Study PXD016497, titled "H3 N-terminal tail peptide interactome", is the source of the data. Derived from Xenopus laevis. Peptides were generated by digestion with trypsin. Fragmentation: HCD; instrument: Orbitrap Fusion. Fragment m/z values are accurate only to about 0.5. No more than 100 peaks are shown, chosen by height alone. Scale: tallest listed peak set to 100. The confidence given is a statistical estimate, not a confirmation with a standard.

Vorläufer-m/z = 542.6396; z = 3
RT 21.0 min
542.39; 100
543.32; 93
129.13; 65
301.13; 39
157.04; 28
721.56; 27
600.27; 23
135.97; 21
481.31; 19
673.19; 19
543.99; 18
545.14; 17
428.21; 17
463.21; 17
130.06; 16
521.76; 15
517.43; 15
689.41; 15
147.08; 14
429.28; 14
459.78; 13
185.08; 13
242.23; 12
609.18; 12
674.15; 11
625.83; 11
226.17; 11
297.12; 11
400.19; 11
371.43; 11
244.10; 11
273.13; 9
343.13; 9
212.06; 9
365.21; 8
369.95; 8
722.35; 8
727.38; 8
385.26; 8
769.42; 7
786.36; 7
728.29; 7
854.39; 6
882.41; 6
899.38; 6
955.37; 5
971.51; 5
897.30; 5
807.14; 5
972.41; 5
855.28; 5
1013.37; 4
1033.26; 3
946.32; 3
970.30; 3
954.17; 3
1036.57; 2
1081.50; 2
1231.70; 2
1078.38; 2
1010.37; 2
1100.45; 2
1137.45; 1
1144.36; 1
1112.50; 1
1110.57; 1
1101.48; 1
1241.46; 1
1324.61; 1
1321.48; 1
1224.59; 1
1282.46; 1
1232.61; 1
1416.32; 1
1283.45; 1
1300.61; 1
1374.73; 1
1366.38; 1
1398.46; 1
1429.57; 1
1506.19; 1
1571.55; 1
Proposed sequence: ALKDVKGQIGAPM(ox)PGK - 0.99
Modified residues: oxidation on M13; Molecular formula: C71H124N20O21S; Monoisotopic mass: 1624.8971 Da; Backbone bonds with an ion: 9 of 15; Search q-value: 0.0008; Stretches of unproven order: A1-L2, K3-D4, V5-K6, G7-Q8, P12-M13, P14-G15
Peaks accounted for: 129.13 [y1-H2O]; 147.08 [y1]; 157.04 [b3^2 or a2]; 185.08 [b2]; 273.13 [y5^2]; 301.13 [y3]; 400.19 [a4 or y12^3]; 428.21 [b4]; 481.31 [y14^3]; 600.27 [y12^2]; 673.19 [y7]; 721.56 [y14^2]; 786.36 [y8]; 971.51 [y10]; 1010.37 [b10]; 1081.50 [b11]